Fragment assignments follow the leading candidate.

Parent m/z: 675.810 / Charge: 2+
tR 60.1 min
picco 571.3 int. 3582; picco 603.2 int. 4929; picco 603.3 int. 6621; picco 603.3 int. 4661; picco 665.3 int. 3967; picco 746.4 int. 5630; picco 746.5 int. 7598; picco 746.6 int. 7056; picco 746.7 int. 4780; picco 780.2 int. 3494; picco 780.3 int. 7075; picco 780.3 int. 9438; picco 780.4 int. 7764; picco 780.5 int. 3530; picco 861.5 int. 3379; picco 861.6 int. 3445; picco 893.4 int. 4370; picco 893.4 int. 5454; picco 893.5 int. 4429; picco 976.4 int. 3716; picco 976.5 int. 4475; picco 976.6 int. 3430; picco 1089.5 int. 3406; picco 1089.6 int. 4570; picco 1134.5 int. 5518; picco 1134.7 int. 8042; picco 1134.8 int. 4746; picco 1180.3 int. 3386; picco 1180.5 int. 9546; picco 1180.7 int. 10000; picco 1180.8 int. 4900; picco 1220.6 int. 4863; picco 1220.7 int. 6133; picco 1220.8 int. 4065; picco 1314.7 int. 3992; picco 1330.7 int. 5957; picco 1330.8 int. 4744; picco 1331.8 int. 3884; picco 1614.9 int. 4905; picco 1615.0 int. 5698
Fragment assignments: b6 (571.3); y5 (665.3); y6 (780.3); y7 (893.4); y10 (1180.7)
Call: AVTDALDC[+57.0215]AMQR
Assignment confidence: high
Other possibilities: nothing close
Mods: carbamidomethylation on C8 | Molecular formula: C53H91N17O20S2 | Monoisotopic mass: 1349.6068 Da | Share of listed intensity explained: 15% | Bonds covered: 4 of 11 | Source protein: Pyruvate dehydrogenase E1 component subunit beta (pdhB, A0AAE2EIP0) | Residues: 9-20 | Precursor neutral mass: 1349.605 Da

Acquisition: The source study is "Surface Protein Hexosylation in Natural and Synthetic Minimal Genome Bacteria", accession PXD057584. Species in the dataset: Mycoplasmoides genitalium G37 and Mycoplasma mycoides subsp. capri str. GM12. The sample: strain: JCVI-Syn3A; material: membrane-enriched cell fraction; genotype: synthetic minimal genome; medium: SP4 medium with 3 mg/mL maltose; time: stationary phase; extract: trypsin/Lys-C digest, C18 cleanup. Enzyme used for proteolysis: trypsin. Spectra were acquired on LTQ Orbitrap Velos Pro. The fragment scans are low resolution (about ±0.5 m/z).